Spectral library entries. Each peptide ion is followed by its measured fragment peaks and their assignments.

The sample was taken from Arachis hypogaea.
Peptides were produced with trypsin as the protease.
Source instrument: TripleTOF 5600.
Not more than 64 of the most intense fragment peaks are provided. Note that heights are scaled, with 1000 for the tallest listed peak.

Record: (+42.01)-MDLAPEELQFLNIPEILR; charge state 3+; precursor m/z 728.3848
1484.8976 | 93
1356.7844 | 105
1243.7181 | 129
1242.7513 | 165
1242.6660 | 93
1114.6985 | 300
1114.6700 | 107 y9
1114.6420 | 496
967.6277 | 146
967.6050 | 173
967.5841 | 277 y8
967.5649 | 87
854.5179 | 568 y7
854.4797 | 248
744.3614 | 126 PEELQF internal
740.4864 | 109
740.4562 | 141 y6
628.3589 | 106
627.3969 | 547
627.3742 | 855 y5
610.3713 | 145
597.3000 | 175
597.2712 | 144
538.3519 | 90
486.2752 | 71
486.2437 | 90
473.2052 | 99 b4
469.2257 | 253 PEEL internal
451.3235 | 153
441.2318 | 125
427.1879 | 82
402.1713 | 453 b3
401.2842 | 190 y3
389.2208 | 94 LQF internal
375.2021 | 117 FLN internal
374.1879 | 86
374.1723 | 252 a3
372.1865 | 78
356.1458 | 804 PEE internal
340.1880 | 337 IPE internal
328.1487 | 78
308.1593 | 75
289.0875 | 769 b2
271.1812 | 121 y2-NH3
259.0937 | 402
257.0952 | 113
255.0894 | 298
242.1503 | 142
233.1618 | 97
229.1163 | 127
228.1369 | 114
227.1034 | 1000
215.1390 | 113
201.1857 | 79
201.1247 | 294
199.1091 | 428
197.1343 | 87
175.1190 | 341 y1
174.0586 | 626 b1
166.1037 | 105
146.0638 | 314 a1
141.1004 | 86
136.0777 | 174
104.0531 | 114 M immonium
Probability correct: 0.99

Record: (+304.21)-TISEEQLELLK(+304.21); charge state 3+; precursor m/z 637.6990
1234.6487 | 82 b8
1234.6061 | 68
1105.6106 | 104 b7
1017.5096 | 101
1017.4789 | 146
1017.4457 | 63
993.4865 | 71
992.5145 | 850 b6
964.5301 | 56 a6
905.3837 | 72
904.3970 | 258
881.4833 | 76
864.4971 | 56
864.4622 | 353 b5
864.4565 | 61
864.4359 | 111
836.4510 | 56
806.5229 | 121 y4
735.4210 | 529 b4
717.4188 | 67 b4-H2O
717.3934 | 56
707.4382 | 50
677.4839 | 261 y3
674.2994 | 89
606.3702 | 216 b3
588.3618 | 179 b3-H2O
564.3979 | 522 y2
519.3443 | 376 b2
501.3458 | 57
501.3230 | 97
491.3488 | 85 a2
451.3176 | 834 y1
406.2599 | 361 b1
388.2482 | 237
362.2304 | 144
346.2133 | 57
346.1242 | 69 SEE internal
305.2119 | 105 intact tag
259.0957 | 1000
258.1088 | 71 EQ internal
257.0953 | 341
255.0886 | 401
243.1372 | 134
241.0862 | 74
240.0993 | 94 EQ-H2O internal
233.1338 | 68
221.1956 | 71
219.1917 | 271
217.0853 | 92
215.1404 | 83
215.1261 | 66
203.1848 | 96
201.1833 | 452
197.1318 | 76
175.1226 | 73
147.1106 | 52
145.1057 | 159
143.1031 | 139
142.0331 | 54
140.0546 | 61
140.0342 | 105
138.0393 | 135
129.0675 | 65
102.0578 | 104
Probability correct: 0.99

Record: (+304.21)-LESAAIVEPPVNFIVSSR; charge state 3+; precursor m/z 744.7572
1244.6826 | 113 y11
1237.5420 | 121
1116.6667 | 142
1115.6384 | 408
1115.6243 | 297 y10
1115.6006 | 786
1018.5731 | 238 y9
1018.5396 | 117
889.5417 | 227 b6
889.5101 | 278
879.4882 | 109
877.4480 | 128
822.4417 | 200 y7
822.4163 | 122
820.4644 | 102
777.4707 | 130
777.4440 | 122
776.4506 | 1000 b5
776.4152 | 235
748.4372 | 159
724.3714 | 108
721.4086 | 154
721.3688 | 206
708.3932 | 96 y6
705.4192 | 251 b4
705.3975 | 290
687.4074 | 173 b4-H2O
687.3741 | 115
668.3845 | 111
640.3871 | 108
634.3663 | 169 b3
624.3184 | 135
622.3448 | 168
622.3151 | 277
616.3538 | 161 b3-H2O
561.3485 | 97
561.3308 | 110 y5
547.3391 | 181 b2
532.3364 | 104
527.3051 | 145
458.2380 | 98 PVNF internal
451.3236 | 186
448.2547 | 156 y4
418.2940 | 251 b1
376.2489 | 97
311.1724 | 135 PVN internal
305.2145 | 155 intact tag
294.1895 | 103
259.0945 | 154
255.0909 | 130
219.2003 | 137
203.1867 | 142
201.1835 | 174
199.1099 | 96
189.0943 | 153
175.1214 | 227 y1
169.1347 | 187
160.0906 | 130
158.0972 | 103
147.1103 | 97
145.1061 | 122
143.1041 | 98
141.0953 | 96
136.0773 | 174
Probability correct: 0.99

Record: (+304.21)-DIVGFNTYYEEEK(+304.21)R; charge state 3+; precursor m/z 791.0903
2371.2219 | 831
2353.2202 | 50
2223.0857 | 36
2153.0361 | 62
2066.0671 | 161
1951.9658 | 66
1838.9456 | 67 y12
1535.7621 | 37 y9
1435.6088 | 38
1421.7146 | 62 y8
1320.6868 | 69 y7
1320.6526 | 59
1276.7493 | 49
1157.6139 | 145
1157.6104 | 43 y6
1157.5792 | 66
1114.0653 | 54
1105.5532 | 43
1104.0365 | 36
1103.5645 | 36
1051.5459 | 74
1034.0039 | 148
994.5491 | 105 y5
976.5223 | 56 y13++
950.5214 | 62 b6
950.4860 | 36
919.9460 | 39
870.9251 | 38
870.4117 | 51
865.5134 | 47
865.5054 | 74 y4
836.4887 | 46 b5
836.4675 | 61
808.4724 | 46
736.4482 | 50 y3
689.4359 | 66
689.4047 | 201 b4
632.4196 | 48
632.3952 | 132 b3
632.3749 | 131
607.4329 | 35
607.4191 | 59 y2
607.4066 | 74
533.3181 | 349 b2
505.3266 | 84 a2
451.3168 | 42
420.2389 | 1000 b1
419.2362 | 49
402.1815 | 47
305.2137 | 72 intact tag
223.2070 | 50
219.1931 | 173
205.1930 | 71
203.1851 | 103
201.1847 | 393
201.1251 | 94
175.1210 | 141 y1
163.1135 | 58
161.1130 | 43
159.1021 | 35
147.1102 | 46
145.1061 | 110
143.1037 | 128
136.0773 | 184 Y immonium
Probability correct: 0.99

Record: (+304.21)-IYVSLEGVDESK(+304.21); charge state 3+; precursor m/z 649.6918
1297.7556 | 139
1066.5984 | 302 b7
1009.5806 | 176 b6
880.5515 | 189 b5
862.5228 | 156 b5-H2O
852.5463 | 115 a5
793.4177 | 113
782.4286 | 238 y4
782.4075 | 402
767.4945 | 140
767.4653 | 262 b4
767.4429 | 195
749.4656 | 314
749.4371 | 290 b4-H2O
696.3693 | 140
696.3375 | 149
680.4452 | 185
680.4252 | 325 b3
667.4062 | 149
667.3773 | 244
581.3804 | 254
581.3483 | 490
580.3474 | 122
553.3486 | 165
538.3491 | 306 y2
451.3260 | 402 y1
451.3081 | 358
420.2433 | 113
418.2978 | 1000 b1
404.2832 | 306
390.3027 | 217 a1
376.2448 | 114
375.2285 | 113
373.2207 | 167
332.1601 | 130
323.2223 | 115
305.2113 | 402 intact tag
304.2290 | 116
255.0846 | 114
249.1272 | 175
233.1339 | 113
229.1193 | 126
221.1954 | 157
219.1985 | 402
217.0887 | 166
215.1167 | 180
203.1857 | 188
201.1852 | 832
201.1207 | 166
191.0999 | 130
175.1192 | 140
173.1292 | 150
166.1021 | 219
165.1168 | 175
163.1006 | 149
161.1122 | 131
159.0993 | 219
147.1115 | 217
145.1024 | 245
143.1038 | 431
141.1054 | 122
136.0771 | 305 Y immonium
129.1034 | 148
110.0752 | 184
Probability correct: 0.99